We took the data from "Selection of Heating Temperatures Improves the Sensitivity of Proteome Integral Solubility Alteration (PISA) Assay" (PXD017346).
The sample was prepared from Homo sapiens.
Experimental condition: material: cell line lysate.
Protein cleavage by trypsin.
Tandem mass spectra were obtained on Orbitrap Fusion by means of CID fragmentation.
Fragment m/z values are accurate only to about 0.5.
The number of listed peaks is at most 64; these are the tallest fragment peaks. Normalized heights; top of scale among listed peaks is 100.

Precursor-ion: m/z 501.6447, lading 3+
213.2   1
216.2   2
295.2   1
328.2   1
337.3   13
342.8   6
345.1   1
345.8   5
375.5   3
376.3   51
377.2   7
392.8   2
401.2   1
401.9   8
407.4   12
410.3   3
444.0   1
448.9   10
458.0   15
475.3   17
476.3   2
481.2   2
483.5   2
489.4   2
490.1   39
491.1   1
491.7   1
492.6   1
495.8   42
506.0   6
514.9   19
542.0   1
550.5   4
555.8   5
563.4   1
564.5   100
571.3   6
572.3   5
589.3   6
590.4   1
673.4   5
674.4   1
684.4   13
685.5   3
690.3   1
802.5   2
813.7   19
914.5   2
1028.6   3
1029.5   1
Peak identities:
y1 +K(+229.16)	376.3
y2 +V	475.3
y3 +N	589.3
y4²⁺ +T	345.8
y5²⁺ +E	410.3
b4	684.4
b4²⁺	342.8
b5 +E	813.7
b5²⁺	407.4
b6 +T	914.5
b7 +N	1028.6
b7²⁺	514.9
b8²⁺ +V	564.5
y4-NH3	673.4
b6-H2O²⁺	448.9
b7-H2O²⁺	506.0
b6²⁺ or y6-H2O²⁺	458.0
precursor-H2O³⁺	495.8
y1 13C	377.2
y2 13C	476.3
y3 13C	590.4
y4-NH3 13C	674.4
b4 13C	685.5
b7 13C	1029.5
Interpretation: (+229.16)-LDIIETNVK(+229.16) - very high
Modified residues: a TMT 6/10/11-plex tag on the N-terminus and a TMT 6/10/11-plex tag on K9 | Error: +0.1 ppm | Matched intensity: 76% | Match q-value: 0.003 | Protein's organism: Homo sapiens | Order not shown by the fragments: L1-I4